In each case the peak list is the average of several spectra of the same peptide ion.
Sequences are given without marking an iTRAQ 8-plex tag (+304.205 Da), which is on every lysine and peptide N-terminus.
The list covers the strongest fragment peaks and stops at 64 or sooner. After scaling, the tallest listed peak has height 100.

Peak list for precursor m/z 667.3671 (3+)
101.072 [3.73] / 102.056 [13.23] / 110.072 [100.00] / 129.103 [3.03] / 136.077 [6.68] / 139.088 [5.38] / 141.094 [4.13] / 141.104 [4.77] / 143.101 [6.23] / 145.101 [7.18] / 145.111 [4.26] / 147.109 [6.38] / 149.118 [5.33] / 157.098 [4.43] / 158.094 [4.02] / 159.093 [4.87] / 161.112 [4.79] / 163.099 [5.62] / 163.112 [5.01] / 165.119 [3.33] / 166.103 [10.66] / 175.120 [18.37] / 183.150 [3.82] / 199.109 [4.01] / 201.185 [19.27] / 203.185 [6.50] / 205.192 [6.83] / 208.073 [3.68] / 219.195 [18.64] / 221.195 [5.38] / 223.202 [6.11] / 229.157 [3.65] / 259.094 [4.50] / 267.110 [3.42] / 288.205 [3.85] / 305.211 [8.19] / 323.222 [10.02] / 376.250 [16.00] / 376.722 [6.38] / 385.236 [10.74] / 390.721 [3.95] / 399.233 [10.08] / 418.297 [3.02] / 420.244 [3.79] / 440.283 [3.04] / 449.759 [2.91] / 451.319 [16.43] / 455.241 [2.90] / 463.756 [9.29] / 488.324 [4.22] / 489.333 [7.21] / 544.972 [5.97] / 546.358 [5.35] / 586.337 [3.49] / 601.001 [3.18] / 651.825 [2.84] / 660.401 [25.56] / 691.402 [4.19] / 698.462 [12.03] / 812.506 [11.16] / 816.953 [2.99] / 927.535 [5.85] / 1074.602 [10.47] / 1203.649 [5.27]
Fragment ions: 175.12 is y1 | 288.21 is y2 | 488.32 is y4 | 698.46 is y6 | 812.51 is y7 | 927.54 is y8 | 1074.60 is y9 | 1203.65 is y10 | 376.25 is b1 | 489.33 is b2 | 546.36 is b3 | 660.40 is b4 | 399.23 is b5++ | 463.76 is b6++ | 651.83 is b9++ | 158.09 is y1-NH3 | 390.72 is b5-NH3++ | 455.24 is b6-NH3++ | 267.11 is internal-HE | 102.06 is E immonium | 110.07 is H immonium | 305.21 is cleaved tag
Leading candidate: AIGNHEFDNPLTVLR - 99%
Calculated mass: 1999.0794 Da
Share of listed intensity explained: 53%
Backbone bonds with an ion: 12 of 14
Protein match: Protein UshA (ushA, P07024)
Position in protein: 113-127
Species: Escherichia coli

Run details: The sample originates from Escherichia coli. MS/MS fragmentation: HCD.